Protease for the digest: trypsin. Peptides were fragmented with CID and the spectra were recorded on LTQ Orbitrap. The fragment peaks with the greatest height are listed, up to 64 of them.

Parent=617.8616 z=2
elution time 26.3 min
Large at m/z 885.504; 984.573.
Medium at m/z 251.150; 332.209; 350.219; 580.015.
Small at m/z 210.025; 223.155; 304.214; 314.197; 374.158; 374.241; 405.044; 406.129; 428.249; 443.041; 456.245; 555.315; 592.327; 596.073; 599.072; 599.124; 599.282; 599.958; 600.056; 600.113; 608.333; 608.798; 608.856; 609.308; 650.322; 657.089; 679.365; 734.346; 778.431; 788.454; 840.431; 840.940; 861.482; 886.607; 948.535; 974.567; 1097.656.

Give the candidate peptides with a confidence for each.
HLVPATLELGGK
ID confidence: almost certain

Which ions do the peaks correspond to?
a2 223.16
b2 251.15
b3-H2O 332.21
b3 350.22
y4 374.24
p-H2O++ 608.86
y8 788.45
b8 861.48
y9 885.50
b9 974.57
y10 984.57
y11 1097.66